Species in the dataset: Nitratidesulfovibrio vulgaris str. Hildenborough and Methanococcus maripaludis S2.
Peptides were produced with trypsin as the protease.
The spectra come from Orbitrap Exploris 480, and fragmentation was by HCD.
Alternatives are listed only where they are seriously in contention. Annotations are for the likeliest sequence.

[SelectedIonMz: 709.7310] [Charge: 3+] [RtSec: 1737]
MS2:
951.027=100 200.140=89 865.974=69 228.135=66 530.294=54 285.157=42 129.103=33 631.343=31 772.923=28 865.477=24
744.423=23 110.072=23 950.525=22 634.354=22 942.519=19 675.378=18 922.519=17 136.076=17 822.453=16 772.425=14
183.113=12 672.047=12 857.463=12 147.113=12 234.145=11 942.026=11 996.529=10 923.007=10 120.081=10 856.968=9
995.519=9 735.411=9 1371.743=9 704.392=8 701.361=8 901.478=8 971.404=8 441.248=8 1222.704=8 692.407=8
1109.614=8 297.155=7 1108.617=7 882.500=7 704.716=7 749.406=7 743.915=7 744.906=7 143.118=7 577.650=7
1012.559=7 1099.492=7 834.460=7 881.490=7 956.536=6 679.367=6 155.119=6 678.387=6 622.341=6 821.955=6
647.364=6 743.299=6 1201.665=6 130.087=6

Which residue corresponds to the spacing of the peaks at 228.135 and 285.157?
Subtraction gives 57.022, which matches the residue mass of glycine (G) (57.021).

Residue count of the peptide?
Number of residues: 20.

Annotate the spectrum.
y1 at 147.113, y2 at 234.145, y5 at 530.294, y6 at 631.343, y7 at 744.423, y8 at 881.490, y8(2+) at 441.248, y9 at 995.519, y10 at 1108.617, y12(2+) at 675.378, y13(2+) at 743.915, y14(2+) at 772.425, y15(2+) at 821.955, y16(2+) at 865.477, y18(2+) at 950.525, b2 at 228.135, b3 at 285.157, y1-H2O at 129.103, y1-NH3 at 130.087, y13-NH3(2+) at 735.411, y16-NH3(2+) at 856.968, y18-NH3(2+) at 942.026, a2 at 200.140, int(PAQ) at 297.155, imm H at 110.072, y16-NH3(2+) isotope at 857.463, y8 isotope at 882.500, y9 isotope at 996.529, y10 isotope at 1109.614

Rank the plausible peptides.
NLGISVGHQILNHLTPAQSK - almost certain